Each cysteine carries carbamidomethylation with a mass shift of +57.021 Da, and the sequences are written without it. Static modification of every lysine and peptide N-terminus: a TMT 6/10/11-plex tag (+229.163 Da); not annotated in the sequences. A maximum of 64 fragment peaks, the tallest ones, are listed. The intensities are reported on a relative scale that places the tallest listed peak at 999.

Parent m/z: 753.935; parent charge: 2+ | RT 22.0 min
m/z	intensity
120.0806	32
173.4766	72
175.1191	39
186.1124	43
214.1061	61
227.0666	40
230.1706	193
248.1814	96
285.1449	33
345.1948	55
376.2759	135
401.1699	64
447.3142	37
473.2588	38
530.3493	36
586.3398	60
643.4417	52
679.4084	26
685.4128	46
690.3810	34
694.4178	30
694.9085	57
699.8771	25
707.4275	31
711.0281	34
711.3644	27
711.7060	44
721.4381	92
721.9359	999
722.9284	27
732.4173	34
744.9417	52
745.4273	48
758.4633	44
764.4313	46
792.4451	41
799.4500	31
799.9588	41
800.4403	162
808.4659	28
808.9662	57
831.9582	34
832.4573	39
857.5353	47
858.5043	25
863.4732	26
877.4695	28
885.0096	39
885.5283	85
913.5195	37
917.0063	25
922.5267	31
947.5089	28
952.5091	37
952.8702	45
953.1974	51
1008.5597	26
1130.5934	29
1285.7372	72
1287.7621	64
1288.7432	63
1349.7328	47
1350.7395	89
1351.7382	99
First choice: DQLVDIM(+15.99)AK
Probability correct: 99%
Modifications: oxidation on M7 | Chemical formula: C60[13C]8H117N13[15N]2O20S | Explained intensity: 50% | Backbone bonds with an ion: 8 of 8 | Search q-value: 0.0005 | Protein match: O-fucosyltransferase family protein (CHLRE_02g119450v5, A0A2K3E3J2) | Location: 157-165 | Precursor neutral mass: 1505.855 Da | Order taken from the database: none
Annotated peaks:
230.1706	intact tag
345.1948	b1
376.2759	y1
447.3142	y2
473.2588	b2
530.3493	y3-CH4SO
586.3398	b3
685.4128	b4
707.4275	y4
721.9359	precursor-CH4SO++
744.9417	precursor-H2O++
745.4273	precursor-NH3++
758.4633	y5-CH4SO
800.4403	b5
857.5353	y6-CH4SO
885.5283	a6
913.5195	b6

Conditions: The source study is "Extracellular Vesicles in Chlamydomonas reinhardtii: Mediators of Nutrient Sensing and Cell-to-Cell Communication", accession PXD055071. The sample material stems from Chlamydomonas reinhardtii. Experimental condition: material: extracellular vesicles from culture medium. The peptides come from proteins digested with trypsin. Instrument: Orbitrap Fusion, HCD.